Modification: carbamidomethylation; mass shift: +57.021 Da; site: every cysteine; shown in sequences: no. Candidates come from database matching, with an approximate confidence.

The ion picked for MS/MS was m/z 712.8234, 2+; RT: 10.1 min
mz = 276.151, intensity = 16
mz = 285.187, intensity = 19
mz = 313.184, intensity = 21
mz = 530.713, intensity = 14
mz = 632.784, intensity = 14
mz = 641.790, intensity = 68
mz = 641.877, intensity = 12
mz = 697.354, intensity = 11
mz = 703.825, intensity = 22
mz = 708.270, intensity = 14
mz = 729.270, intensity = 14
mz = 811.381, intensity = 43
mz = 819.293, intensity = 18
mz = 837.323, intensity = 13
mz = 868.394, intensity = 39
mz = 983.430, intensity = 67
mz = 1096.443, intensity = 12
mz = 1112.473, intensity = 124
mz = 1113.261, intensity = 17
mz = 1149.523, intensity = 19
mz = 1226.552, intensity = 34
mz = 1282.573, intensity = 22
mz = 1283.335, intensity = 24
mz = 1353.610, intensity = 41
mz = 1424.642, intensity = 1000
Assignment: AAGIEDGDYKEEK - 0.99
Modified residues: none
Precursor mass error: -10.1 ppm
Cleavages seen: 7 of 12
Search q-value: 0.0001
Protein match: Protein arginine N-methyltransferase domain-containing protein (PDIGIT_LOCUS13396, A0A9W4XW30)
Neutral mass: 1423.632 Da
Order not fixed by the main ion series: G3-I4, D8-E11, E12-K13
Assigned peaks: 276.15 = y2, 313.18 = b4, 632.78 = y11-H2O++, 641.79 = y11++, 703.83 = precursor-H2O++, 811.38 = y6, 868.39 = y7, 983.43 = y8, 1112.47 = y9, 1149.52 = b11, 1282.57 = y11, 1353.61 = y12, 1424.64 = precursor

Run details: The origin of the sample is Periconia digitata. The digest was prepared with trypsin. Acquisition instrument: timsTOF Pro.